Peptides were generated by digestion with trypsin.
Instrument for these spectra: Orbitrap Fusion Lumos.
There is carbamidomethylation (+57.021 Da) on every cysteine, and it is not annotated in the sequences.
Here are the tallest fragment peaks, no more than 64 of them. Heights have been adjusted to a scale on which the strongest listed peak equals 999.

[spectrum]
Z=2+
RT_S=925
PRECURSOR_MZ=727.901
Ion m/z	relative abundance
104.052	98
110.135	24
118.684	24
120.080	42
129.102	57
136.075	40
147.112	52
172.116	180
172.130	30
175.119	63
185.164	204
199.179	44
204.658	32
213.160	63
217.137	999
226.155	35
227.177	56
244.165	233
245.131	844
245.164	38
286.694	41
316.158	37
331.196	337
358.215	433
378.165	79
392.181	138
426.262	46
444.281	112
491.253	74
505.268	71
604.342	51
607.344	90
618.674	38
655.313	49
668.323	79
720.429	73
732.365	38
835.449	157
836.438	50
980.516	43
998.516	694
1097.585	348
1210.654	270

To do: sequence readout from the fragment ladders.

Neutral mass 1453.787 Da (precursor m/z 727.901, 2+).

Stepping through the y ions from the C-terminus, beginning from water plus a proton (19.018):
y1 147.112: +128.094 = K
y2 244.165: +97.053 = P
y3 331.196: +87.031 = S
y4 444.281: +113.085 = L/I
y5 607.344: +163.063 = Y
y6 720.429: +113.085 = L/I
y7 835.449: +115.020 = D
y8 998.516: +163.067 = Y
y9 1097.585: +99.069 = V
MH+ minus the last y ion: 357.21 = residues left unassigned

Take a proton (1.007) as the start and read the b series from the N-terminus:
b2 245.131: +244.124 = a mass that would fit F + P, or L/I + M
b3 358.215: +113.084 = L/I

Reading, N- to C-terminus: [244.124]LVYDLYLSPK (unresolved stretches are given as masses). I and L are not distinguished.

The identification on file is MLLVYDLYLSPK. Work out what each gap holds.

Gap 244.124 -> ML (244.125)
Total: 1453.789 Da calculated, 1453.787 Da from the precursor.

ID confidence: secure, 99%
Interpreted peaks: 147.112 = y1 +K, 244.165 = y2 +P, 331.196 = y3 +S, 444.281 = y4 +L, 607.344 = y5 +Y, 720.429 = y6 +L, 835.449 = y7 +D, 998.516 = y8 +Y, 1097.585 = y9 +V, 245.131 = b2 +ML, 358.215 = b3 +L, 129.102 = y1-H2O, 226.155 = y2-H2O, 491.253 = y8-NH3++, 217.137 = a2, 185.164 = int(LV-CO), 199.179 = int(LL-CO), 213.160 = int(LV), 227.177 = int(LL), 378.165 = int(VYD), 392.181 = int(YDL), 505.268 = int(DLYL), 104.052 = imm(M), 136.075 = imm(Y)